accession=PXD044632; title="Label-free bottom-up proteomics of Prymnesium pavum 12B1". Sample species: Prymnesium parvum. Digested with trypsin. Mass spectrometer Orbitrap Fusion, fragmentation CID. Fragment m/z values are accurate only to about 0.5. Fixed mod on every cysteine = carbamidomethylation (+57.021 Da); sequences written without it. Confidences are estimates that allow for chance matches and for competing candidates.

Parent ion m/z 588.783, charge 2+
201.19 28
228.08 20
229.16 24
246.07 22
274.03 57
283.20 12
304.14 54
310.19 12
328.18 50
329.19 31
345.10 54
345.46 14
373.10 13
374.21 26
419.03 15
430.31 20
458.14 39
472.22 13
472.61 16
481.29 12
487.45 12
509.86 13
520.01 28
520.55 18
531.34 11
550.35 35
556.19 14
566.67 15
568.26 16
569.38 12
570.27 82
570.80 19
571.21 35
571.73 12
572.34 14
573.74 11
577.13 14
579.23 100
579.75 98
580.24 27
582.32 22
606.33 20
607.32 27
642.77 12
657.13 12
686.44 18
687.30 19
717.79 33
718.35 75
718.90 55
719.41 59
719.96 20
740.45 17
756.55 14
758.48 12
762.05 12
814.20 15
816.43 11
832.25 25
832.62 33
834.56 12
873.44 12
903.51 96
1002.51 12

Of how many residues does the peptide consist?
Residues: 10.

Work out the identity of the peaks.
mz,ion
246.07,a2
274.03,b2
304.14,y2
345.10,b3
419.03,y3
430.31,a4
458.14,b4
520.01,y4
568.26,b5-H2O
579.75,precursor-H2O++
657.13,b6
758.48,b7
832.62,y7
873.44,b8
903.51,y8
1002.51,b9

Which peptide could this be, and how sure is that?
SWALQATDER, firm

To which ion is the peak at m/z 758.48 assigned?
m/z 758.48 represents b7, namely the first 7 residues (SWALQAT), charge 1+.

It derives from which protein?
PH domain-containing protein (AB1Y20_013426, A0AB34IFK5), residues 605 to 614.

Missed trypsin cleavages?
No site was missed.